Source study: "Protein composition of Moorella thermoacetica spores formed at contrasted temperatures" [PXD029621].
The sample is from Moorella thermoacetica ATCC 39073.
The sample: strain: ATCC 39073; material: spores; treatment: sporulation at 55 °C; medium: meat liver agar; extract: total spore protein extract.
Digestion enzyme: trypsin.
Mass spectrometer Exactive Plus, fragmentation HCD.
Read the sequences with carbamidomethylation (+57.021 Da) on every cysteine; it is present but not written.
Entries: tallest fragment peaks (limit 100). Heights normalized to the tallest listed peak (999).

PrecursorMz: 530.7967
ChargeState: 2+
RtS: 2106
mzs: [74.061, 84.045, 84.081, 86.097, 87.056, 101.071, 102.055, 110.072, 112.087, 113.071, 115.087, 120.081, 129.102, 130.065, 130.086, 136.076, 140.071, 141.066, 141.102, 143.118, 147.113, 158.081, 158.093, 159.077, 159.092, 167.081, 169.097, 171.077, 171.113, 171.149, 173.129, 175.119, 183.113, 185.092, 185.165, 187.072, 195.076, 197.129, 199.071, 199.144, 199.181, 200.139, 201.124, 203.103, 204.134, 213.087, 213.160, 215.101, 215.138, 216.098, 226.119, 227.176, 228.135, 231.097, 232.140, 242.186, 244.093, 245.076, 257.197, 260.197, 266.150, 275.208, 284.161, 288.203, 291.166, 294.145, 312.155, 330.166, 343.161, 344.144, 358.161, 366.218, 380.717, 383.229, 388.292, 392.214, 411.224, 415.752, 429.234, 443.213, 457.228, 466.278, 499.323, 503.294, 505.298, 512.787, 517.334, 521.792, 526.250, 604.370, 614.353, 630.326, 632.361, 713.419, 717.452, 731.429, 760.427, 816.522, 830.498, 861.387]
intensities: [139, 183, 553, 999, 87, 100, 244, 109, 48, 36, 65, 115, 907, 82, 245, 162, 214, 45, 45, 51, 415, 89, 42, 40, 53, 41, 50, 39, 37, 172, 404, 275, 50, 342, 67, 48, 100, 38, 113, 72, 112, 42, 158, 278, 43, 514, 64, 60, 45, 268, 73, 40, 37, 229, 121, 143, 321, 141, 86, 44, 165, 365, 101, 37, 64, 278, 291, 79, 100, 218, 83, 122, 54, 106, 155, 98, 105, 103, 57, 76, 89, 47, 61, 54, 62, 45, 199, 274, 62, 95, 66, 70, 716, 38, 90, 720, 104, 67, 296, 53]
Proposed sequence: ETVVDEIKK
Match confidence: 99%
Modified residues: none; Share of listed intensity explained: 65%; Cleavages seen: 8 of 8; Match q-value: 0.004; Observed mass: 1059.579 Da; Termini: one end was not made by the enzyme
Fragment annotation: 74.061 T immonium; 84.045 E-H2O immonium; 84.081 K-NH3 immonium; 86.097 L/I immonium; 102.055 a1; 129.102 y1-H2O; 130.086 y1-NH3; 147.113 y1; 171.149 VV-CO internal; 173.129 TV-CO internal; 183.113 TV-H2O internal; 199.144 VV internal; 201.124 TV internal; 203.103 a2; 213.087 b2-H2O; 215.101 VD internal; 231.097 b2; 242.186 IK internal; 245.076 DE internal; 257.197 y2-H2O; 275.208 y2; 312.155 b3-H2O; 330.166 b3; 344.144 VDE internal; 358.161 DEI internal; 366.218 y6^2; 388.292 y3; 411.224 b4-H2O; 415.752 y7^2; 429.234 b4; 443.213 VVDE internal; 457.228 VDEI internal; 466.278 y8^2; 499.323 y4-H2O; 517.334 y4; 521.792 precursor-H2O^2; 526.250 b5-H2O; 614.353 y5-H2O; 632.361 y5; 713.419 y6-H2O; 731.429 y6; 830.498 y7